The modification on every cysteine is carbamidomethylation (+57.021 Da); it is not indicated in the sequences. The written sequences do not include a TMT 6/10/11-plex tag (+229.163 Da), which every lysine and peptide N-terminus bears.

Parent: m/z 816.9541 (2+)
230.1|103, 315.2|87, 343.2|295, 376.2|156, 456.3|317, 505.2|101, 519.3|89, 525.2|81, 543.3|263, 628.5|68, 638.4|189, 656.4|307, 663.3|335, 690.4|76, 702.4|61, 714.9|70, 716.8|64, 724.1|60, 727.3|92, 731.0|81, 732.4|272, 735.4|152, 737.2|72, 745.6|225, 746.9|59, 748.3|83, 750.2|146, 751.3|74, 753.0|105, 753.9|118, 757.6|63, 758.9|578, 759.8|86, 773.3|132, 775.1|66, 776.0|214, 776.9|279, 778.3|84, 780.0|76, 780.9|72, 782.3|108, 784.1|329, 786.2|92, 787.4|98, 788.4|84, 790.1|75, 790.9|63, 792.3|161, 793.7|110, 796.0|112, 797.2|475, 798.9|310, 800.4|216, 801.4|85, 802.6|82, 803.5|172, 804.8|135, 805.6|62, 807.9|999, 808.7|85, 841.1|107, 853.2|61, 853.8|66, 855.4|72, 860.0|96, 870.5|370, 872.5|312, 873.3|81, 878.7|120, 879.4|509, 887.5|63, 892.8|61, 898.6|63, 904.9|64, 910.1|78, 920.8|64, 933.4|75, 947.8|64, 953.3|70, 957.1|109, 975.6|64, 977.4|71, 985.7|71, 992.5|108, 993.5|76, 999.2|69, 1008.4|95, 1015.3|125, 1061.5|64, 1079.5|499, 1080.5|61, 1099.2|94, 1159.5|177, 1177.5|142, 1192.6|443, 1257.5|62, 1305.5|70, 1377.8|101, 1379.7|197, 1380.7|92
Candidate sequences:
* IISIFS[+79.9663]GTEK (prob. 95%)
Modifications: phosphorylation on S6
Calculated monoisotopic mass: 1631.8941 Da
Mass error: -0.3 ppm
Explained intensity: 41%
Backbone bonds with an ion: 8 of 9
Protein match: Serine/threonine-protein kinase PAK 2 (PAK2, Q13177)
Measured neutral mass: 1631.894 Da
Peaks accounted for: a1 at 315.2, b1 at 343.2, y1 at 376.2, b2 at 456.3, y2 at 505.2, b3 at 543.3, a4 at 628.5, b4-H2O at 638.4, b4 at 656.4, y4 at 663.3, y5-H3PO4 at 732.4, b5 at 803.5, prec-H2O(2+) at 807.9, b6-H3PO4 at 872.5, b6-H3PO4 13C at 873.3, y6-H3PO4 at 879.4, y6 at 977.4, y7-H3PO4 at 992.5, y7-H3PO4 13C at 993.5, y8-H3PO4 at 1079.5, y8-H3PO4 13C at 1080.5, y8-H2O or b9-H3PO4 at 1159.5, y8 at 1177.5, y9-H3PO4 at 1192.6, b9 at 1257.5

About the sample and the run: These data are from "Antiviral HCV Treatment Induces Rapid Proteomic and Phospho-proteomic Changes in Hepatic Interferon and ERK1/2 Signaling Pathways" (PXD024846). Sample species: Homo sapiens. Conditions of this sample: material: liver biopsy; clinical group: chronic hepatitis C virus infection; treatment: before and after direct-acting antiviral therapy mixed in TMT plex. MS instrument: Orbitrap Fusion. MS2 resolution: low (0.5 m/z tolerance).